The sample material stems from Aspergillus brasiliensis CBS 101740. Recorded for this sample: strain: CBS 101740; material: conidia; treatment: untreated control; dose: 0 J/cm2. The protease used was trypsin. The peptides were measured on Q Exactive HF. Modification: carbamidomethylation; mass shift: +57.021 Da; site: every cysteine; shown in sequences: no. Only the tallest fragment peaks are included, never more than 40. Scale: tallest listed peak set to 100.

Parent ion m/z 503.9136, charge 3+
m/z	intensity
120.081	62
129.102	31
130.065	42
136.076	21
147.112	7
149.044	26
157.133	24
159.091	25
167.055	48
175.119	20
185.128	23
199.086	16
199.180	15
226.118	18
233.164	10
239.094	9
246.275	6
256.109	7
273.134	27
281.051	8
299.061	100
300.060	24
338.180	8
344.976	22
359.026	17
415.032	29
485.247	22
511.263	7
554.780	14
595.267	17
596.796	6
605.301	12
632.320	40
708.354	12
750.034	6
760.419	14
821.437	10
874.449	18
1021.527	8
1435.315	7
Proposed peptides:
* NWTSFNKFFYR: 99%
Mods: none
Elemental formula: C74H96N18O17
Monoisotopic mass: 1508.7201 Da
Bonds covered: 9 of 10
Protein: Phosphatidylserine decarboxylase (ASPBRDRAFT_49221, A0A1L9U396)
Taxon: Aspergillus brasiliensis
Peaks accounted for: 120.081 imm. F; 136.076 imm. Y; 159.091 imm. W; 175.119 y1; 273.134 a2; 338.180 y2; 485.247 y3; 511.263 y7²⁺; 554.780 y8²⁺; 596.796 y9-NH3²⁺; 605.301 y9²⁺; 632.320 y4; 760.419 y5; 874.449 y6; 1021.527 y7